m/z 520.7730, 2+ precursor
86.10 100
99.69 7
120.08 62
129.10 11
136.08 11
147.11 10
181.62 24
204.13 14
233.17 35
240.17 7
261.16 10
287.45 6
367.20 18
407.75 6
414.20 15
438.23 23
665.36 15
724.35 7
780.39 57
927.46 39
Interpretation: IFDNIAYGK
Assignment confidence: 99%
Other possibilities: none close
Mods: none | Calculated monoisotopic mass: 1039.5338 Da | Matched intensity: 88% | Cleavages seen: 7 of 8 | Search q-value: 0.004 | Precursor neutral mass: 1039.531 Da | Residues whose order the peaks leave open: N4-I5
Fragment annotation: 86.10 [imm L/I]; 120.08 [imm F]; 129.10 [y1-H2O]; 136.08 [imm Y]; 147.11 [y1]; 204.13 [y2]; 233.17 [a2]; 261.16 [b2]; 367.20 [y3]; 414.20 [internal DNIA]; 438.23 [y4]; 665.36 [y6]; 780.39 [y7]; 927.46 [y8]

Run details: Organism(s): Arabidopsis thaliana. The sample: genotype: DCS1 overexpression (YFP tag); treatment: immunoprecipitation bait DCS1 (YFP tag). Proteins were digested with trypsin. Precursors were fragmented using HCD; instrument: Orbitrap Fusion.